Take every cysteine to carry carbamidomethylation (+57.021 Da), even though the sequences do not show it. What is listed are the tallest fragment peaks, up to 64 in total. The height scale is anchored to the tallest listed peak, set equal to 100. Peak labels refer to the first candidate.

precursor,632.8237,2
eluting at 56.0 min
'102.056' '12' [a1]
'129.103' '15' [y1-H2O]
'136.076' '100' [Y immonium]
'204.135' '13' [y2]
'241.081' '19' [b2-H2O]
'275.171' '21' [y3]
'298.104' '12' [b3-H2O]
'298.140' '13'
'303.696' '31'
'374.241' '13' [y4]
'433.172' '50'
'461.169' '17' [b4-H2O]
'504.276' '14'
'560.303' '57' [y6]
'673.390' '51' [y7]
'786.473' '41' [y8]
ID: EEGYIIGEVAGK
How sure: confident
Mods: none
Error: -1.5 ppm
Share of listed intensity explained: 77%
Organism: Streptococcus mutans
Stretches of unproven order: E1-Y4, G7-E8, G11-K12

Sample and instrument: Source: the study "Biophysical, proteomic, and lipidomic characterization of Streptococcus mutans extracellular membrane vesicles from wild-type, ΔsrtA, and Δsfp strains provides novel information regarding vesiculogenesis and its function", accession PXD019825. The origin of the sample is Streptococcus mutans serotype C. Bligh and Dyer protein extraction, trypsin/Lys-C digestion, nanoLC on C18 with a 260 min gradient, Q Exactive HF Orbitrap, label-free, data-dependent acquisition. Protein digestion was performed with trypsin. Spectra were acquired on Q Exactive HF.